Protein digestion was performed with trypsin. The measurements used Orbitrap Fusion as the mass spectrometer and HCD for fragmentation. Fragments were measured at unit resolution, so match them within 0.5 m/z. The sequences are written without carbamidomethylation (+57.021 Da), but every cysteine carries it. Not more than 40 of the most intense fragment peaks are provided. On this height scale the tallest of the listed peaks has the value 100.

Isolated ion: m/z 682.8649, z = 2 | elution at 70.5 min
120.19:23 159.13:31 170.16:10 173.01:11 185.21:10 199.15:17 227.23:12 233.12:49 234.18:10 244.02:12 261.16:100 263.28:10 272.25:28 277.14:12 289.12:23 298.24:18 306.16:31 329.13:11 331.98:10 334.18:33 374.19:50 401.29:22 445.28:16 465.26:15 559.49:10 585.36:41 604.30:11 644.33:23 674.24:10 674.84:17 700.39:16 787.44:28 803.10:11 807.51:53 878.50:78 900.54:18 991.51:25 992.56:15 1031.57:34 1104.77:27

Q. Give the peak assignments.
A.
272.25 y_2 +PR
401.29 y_3 +E
644.33 y_5 +QD
807.51 y_6 +Y
878.50 y_7 +A
991.51 y_8 +I
1104.77 y_9 +L
261.16 b_2 +LF
374.19 b_3 +L
233.12 a_2
674.24 prec-H2O 2+
120.19 Imm-F
992.56 y_8 13C

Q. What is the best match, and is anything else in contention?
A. LFLIAYQDEPR
Assignment confidence: near certain, 99%
Alternatives: n/a

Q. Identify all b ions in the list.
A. b2 and b3.

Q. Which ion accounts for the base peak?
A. Assignment for m/z 261.16: b_2, i.e. the first 2 residues (LF), charge 1+.